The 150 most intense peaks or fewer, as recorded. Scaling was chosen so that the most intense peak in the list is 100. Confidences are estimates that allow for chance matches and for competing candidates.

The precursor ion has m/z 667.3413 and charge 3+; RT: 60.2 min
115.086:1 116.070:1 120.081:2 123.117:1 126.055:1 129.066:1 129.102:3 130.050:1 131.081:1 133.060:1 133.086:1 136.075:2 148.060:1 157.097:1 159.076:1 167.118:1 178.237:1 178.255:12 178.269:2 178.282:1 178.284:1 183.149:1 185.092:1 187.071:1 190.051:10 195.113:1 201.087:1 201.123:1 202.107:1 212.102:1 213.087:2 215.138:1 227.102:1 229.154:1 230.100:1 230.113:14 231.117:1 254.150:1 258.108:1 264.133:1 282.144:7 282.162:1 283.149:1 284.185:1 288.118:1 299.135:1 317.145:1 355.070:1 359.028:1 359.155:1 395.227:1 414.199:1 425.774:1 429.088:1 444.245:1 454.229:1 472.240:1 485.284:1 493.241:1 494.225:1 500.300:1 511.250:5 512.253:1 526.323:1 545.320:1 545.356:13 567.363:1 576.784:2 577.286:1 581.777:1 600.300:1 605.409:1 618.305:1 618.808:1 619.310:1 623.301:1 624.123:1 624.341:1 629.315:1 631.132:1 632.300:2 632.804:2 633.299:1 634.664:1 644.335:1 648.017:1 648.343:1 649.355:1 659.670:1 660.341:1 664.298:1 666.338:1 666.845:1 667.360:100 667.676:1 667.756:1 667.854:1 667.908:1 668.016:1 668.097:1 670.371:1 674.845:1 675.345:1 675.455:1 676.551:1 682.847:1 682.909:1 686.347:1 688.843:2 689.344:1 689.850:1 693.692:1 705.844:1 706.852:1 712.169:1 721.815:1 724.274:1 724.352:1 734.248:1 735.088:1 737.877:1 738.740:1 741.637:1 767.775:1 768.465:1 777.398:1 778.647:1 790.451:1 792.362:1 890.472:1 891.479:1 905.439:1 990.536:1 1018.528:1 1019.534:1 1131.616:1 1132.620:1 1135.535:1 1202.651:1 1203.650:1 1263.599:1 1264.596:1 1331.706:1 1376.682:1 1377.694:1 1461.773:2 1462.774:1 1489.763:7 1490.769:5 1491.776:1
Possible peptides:
1. TGEALQYTRDQLLPPSPN [almost certain]
Molecular formula: C87H138N24O30
Mass error: +0.5 ppm
Explained intensity: 28%
Cleavages seen: 13 of 17
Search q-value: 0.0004
From protein: Collagen alpha-1(VI) chain (COL6A1, P12109)
Position in protein: 703-720
Species: Homo sapiens
Observed mass: 1999.002 Da
Residues whose order the peaks leave open: T1-G2, Y7-D10
Explained peaks: 133.060 = y1, 230.113 = y2, 317.145 = y3, 414.199 = y4, 511.250 = y5, 159.076 = b2, 288.118 = b3, 359.155 = b4, 472.240 = b5, 600.300 = b6, 1135.535 = b10, 1263.599 = b11, 632.300 = b11²⁺, 1376.682 = b12, 688.843 = b12²⁺, 1489.763 = b13, 212.102 = y2-H2O, 213.087 = y2-NH3, 299.135 = y3-H2O, 493.241 = y5-H2O, 494.225 = y5-NH3, 454.229 = b5-H2O, 623.301 = b11-H2O²⁺, 131.081 = a2, 444.245 = a5, 1461.773 = a13, 258.108 = GEA internal, 264.133 = PPS-H2O internal, 282.144 = PPS internal, 395.227 = LPPS internal, 136.075 = imm Y, 231.117 = y2 M+1, 283.149 = PPS internal M+1, 512.253 = y5 M+1, 632.804 = b11²⁺ M+1, 689.344 = b12²⁺ M+1, 689.850 = b12²⁺ M+2, 1264.596 = b11 M+1, 1377.694 = b12 M+1, 1462.774 = a13 M+1, 1490.769 = b13 M+1, 1491.776 = b13 M+2

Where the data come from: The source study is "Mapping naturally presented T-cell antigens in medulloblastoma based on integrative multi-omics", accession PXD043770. Material from Homo sapiens was analysed. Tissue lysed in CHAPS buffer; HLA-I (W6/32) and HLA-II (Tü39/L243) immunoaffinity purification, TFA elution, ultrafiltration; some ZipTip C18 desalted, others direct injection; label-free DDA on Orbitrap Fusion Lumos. Recorded for this sample: material: brain tumor tissue; clinical group: medulloblastoma; extract: HLA class II immunoprecipitation (Tü39 and L243). The workflow contained no protease digestion step. Mass spectrometer: Orbitrap Fusion Lumos. Fragmentation method: HCD.